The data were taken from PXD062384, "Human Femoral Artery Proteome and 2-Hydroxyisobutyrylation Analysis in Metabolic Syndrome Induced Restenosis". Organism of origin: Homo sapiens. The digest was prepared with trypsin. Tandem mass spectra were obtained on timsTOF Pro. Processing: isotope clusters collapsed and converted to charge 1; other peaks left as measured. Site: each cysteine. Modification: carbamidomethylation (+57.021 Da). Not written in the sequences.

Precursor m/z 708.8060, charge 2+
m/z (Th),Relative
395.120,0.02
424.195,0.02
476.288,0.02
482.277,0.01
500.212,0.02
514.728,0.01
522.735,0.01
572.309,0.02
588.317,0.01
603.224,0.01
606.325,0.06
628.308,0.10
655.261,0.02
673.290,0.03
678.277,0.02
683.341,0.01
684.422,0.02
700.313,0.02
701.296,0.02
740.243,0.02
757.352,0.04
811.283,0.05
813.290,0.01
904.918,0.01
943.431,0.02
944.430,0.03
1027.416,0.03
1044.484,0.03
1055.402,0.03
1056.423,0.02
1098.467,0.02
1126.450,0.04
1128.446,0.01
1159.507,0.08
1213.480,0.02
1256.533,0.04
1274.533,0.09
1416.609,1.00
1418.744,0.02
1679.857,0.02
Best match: AADDTWEPFASGK, carrying a sodium ion in place of a proton (+21.982 Da) at an undetermined site
Certainty: 90%
Protein match: Transthyretin (TTR, P02766)
Location: 56-68
Organism: Homo sapiens
Fragment ions: y(6)-H2O 588.32 | y(6) 606.33 | y(12) 2+ 673.29 | y(7) 757.35 | b(7) 811.28 | y(8) 943.43 | a(9) 1027.42 | y(9) 1044.48 | b(9) 1055.40 | b(10) 1126.45 | y(10) 1159.51 | b(11) 1213.48 | y(11)-H2O 1256.53 | y(11) 1274.53 | parent 1416.61